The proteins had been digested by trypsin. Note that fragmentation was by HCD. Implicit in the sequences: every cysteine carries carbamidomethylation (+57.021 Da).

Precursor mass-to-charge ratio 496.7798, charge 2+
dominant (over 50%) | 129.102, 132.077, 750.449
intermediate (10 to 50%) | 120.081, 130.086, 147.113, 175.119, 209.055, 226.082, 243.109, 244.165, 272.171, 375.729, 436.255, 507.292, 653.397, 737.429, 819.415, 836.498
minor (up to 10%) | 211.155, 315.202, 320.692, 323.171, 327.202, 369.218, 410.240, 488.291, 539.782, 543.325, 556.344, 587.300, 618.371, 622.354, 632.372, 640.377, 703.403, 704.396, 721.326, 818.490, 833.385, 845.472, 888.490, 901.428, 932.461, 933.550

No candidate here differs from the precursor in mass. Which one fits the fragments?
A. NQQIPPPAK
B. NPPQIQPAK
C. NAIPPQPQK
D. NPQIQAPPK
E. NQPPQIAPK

Candidate E: NQPPQIAPK. The number of matched b and y ions is 5 for A, 3 for B, 1 for C, 4 for D and 9 for E.

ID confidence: almost certain
Peak annotations:
147.113  y1
244.165  y2
315.202  y3
556.344  y5
653.397  y6
327.202  y6^2
750.449  y7
375.729  y7^2
243.109  b2
129.102  y1-18
130.086  y1-17
226.082  b2-17
323.171  internal QPP
410.240  internal PQIA
436.255  internal PPQI
507.292  internal PPQIA